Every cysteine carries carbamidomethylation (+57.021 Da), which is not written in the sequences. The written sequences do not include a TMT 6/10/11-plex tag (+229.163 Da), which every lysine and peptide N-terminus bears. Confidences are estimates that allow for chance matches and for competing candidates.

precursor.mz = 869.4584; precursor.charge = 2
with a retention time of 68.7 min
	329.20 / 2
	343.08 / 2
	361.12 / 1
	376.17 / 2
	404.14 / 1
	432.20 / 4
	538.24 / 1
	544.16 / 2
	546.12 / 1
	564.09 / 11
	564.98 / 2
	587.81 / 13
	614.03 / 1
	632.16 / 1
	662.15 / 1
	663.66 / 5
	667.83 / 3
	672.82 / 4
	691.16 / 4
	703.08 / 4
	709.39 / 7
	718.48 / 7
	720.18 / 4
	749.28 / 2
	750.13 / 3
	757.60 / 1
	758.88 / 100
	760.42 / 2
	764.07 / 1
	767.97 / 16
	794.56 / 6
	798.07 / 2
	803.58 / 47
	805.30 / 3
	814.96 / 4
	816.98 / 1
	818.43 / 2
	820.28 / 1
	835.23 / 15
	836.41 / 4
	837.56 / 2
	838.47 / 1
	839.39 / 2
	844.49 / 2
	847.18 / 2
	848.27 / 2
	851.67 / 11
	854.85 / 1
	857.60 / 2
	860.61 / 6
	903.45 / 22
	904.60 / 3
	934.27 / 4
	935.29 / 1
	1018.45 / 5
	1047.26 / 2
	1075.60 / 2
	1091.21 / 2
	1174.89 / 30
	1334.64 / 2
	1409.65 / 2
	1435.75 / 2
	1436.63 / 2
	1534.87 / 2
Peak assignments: y4+ (404.14) | y5+ (564.09) | y5+ 13C (564.98) | b4+ (691.16) | y7+ (720.18) | y8+ (835.23) | y8+ 13C (836.41) | b6+ (903.45) | b6+ 13C (904.60) | y9+ (934.27) | y9+ 13C (935.29) | b7+ (1018.45) | y10+ (1047.26) | b10+ (1334.64) | b11+ (1435.75) | b11+ 13C (1436.63)
Possible peptides: {"VSQFLVDGVCTVAN": "confident, 99%"}
Molecular formula: C73[13C]4H125N18[15N]O24S; Calculated monoisotopic mass: 1736.8970 Da; Mass error: +3.0 ppm; Explained intensity: 21%; Bond coverage: 7 of 13; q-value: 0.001; Source protein: Spartin (SPART, Q8N0X7); Protein positions: 490-503; Neutral mass: 1736.902 Da; Order not fixed by the main ion series: V1-F4, G8-V9, V12-N14

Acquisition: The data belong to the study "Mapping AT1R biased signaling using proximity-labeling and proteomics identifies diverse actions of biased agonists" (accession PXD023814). The sample under study is from Homo sapiens. Recorded for this sample: material: cells (streptavidin-enriched proximity-labeled proteins); genotype: doxycycline-inducible AT1R-APEX overexpression; extract: biotin-streptavidin enrichment; method: TMT multiplexed labeling, Orbitrap. Protease for the digest: trypsin. How were the ions fragmented? By CID. Fragment tolerance: 0.5 m/z.